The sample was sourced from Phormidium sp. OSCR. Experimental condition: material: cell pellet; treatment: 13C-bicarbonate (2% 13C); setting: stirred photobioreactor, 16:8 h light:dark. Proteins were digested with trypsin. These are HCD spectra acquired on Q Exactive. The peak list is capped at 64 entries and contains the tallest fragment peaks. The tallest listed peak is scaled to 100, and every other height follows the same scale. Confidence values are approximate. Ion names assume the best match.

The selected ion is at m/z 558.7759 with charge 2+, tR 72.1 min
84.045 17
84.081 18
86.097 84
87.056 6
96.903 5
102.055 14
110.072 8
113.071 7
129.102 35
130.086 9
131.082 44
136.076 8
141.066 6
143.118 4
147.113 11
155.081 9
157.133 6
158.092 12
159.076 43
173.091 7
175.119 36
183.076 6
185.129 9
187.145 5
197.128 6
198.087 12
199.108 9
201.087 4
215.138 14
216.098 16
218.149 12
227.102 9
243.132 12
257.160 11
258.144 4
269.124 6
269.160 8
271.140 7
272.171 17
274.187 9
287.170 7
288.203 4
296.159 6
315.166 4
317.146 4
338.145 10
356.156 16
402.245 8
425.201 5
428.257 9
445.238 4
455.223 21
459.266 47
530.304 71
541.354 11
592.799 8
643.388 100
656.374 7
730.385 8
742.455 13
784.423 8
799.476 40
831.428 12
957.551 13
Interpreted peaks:
* 175.12 = y1
* 272.17 = y2
* 428.26 = y4
* 541.35 = y5
* 656.37 = y6
* 784.42 = y7
* 269.12 = b3-CH4SO
* 87.06 = a1
* 158.09 = a2
* 84.05 = imm. Q-NH3
* 86.10 = imm. L/I
Matches:
  NAM(+15.99)QDLGVPR (very high)
Modified residues: oxidation on M3; Molecular formula: C45H77N15O16S; Calculated mass: 1115.5393 Da; Precursor error: -1.9 ppm; Explained intensity: 21%; Cleavages seen: 6 of 9; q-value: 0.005